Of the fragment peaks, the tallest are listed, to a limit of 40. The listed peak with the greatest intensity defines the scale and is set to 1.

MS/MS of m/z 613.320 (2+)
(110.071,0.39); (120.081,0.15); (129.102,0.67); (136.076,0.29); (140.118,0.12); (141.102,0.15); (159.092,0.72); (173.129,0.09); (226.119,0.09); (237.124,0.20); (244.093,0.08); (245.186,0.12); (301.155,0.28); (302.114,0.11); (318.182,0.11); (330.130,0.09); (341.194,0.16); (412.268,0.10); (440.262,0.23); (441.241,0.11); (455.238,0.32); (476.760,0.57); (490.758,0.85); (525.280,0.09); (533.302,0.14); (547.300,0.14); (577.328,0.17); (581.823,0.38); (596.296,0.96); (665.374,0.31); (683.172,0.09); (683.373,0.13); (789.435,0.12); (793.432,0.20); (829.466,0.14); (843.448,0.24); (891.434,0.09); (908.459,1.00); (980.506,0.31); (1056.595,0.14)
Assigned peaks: y2 +WL = 318.18, b3 +SPR = 341.19, b4 +V = 440.26, b6 +PQ = 665.37, b7 +Q = 793.43, b8 +D = 908.46, b8-NH3 = 891.43, a4 = 412.27, W immonium = 159.09
Leading candidate: SPRVPQQDWL
Certainty: near certain, 99%
Mods: none
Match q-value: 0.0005
Source protein: Transcriptional regulator ERG (ERG, P11308)
Species: Homo sapiens
Neutral mass: 1224.625 Da
Residues whose order the peaks leave open: S1-R3, P5-Q6, W9-L10

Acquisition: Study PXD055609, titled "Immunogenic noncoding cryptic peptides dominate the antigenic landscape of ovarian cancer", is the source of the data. The sample derives from Homo sapiens. Experimental condition: clinical group: metastatic ovarian cancer; extract: HLA class I immunopeptidome. Keep in mind that nobody digested this sample with a protease before measuring it. The peptide ions were fragmented by HCD; the mass spectrometer was Orbitrap Eclipse.